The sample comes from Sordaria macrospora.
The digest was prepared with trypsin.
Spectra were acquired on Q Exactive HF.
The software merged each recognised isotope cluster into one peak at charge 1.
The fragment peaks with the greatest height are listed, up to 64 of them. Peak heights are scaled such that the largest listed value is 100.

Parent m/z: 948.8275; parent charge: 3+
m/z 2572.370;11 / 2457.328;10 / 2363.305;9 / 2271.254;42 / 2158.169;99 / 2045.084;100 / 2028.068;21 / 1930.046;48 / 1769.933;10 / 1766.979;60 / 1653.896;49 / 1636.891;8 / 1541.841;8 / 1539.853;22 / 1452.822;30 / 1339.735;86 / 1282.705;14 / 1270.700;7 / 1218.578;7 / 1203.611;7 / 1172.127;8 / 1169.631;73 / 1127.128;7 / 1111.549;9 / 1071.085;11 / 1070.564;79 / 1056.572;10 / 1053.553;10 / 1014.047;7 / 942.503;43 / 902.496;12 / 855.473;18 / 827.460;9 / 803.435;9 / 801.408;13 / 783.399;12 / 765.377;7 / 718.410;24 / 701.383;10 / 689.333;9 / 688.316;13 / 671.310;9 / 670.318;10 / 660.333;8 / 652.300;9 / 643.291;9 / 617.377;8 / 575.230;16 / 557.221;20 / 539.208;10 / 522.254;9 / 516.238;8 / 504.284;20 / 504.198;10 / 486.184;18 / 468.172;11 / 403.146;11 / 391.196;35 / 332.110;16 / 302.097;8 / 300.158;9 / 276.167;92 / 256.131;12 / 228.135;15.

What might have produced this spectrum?
1. ATTDDALLNYLNSLGLVQSHTLLDTR | 99%

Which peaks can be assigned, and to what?
228.135 is int LN | 256.131 is b3-H2O | 276.167 is y2 | 300.158 is int DAL | 302.097 is int DDA | 332.110 is int TDD | 391.196 is y3 | 403.146 is int TDDA | 486.184 is b5-H2O | 504.198 is b5 | 504.284 is y4 | 557.221 is b6-H2O | 575.230 is b6 | 688.316 is b7 | 701.383 is y6-NH3 | 718.410 is y6 | 783.399 is b8-H2O | 801.408 is b8 | 827.460 is y15 2+ | 855.473 is y7 | 942.503 is y8 | 1014.047 is y18-NH3 2+ | 1070.564 is y9 | 1127.128 is y20-NH3 2+ | 1169.631 is y10 | 1282.705 is y11 | 1339.735 is y12 | 1452.822 is y13 | 1539.853 is y14 | 1636.891 is y15-NH3 | 1653.896 is y15 | 1766.979 is y16 | 1930.046 is y17

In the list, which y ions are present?
y2, y3, y4, y6, y7, y8, y9, y10, y11, y12, y13, y14, y15, y16 and y17.

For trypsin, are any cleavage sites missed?
None present.

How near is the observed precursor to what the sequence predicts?
Since the calculated m/z is 948.8294, the error works out to -2.0 ppm.

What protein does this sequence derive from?
Signal peptidase complex subunit 2 (SMACR_00241, A0A8S9A1E2), residues 17 to 42.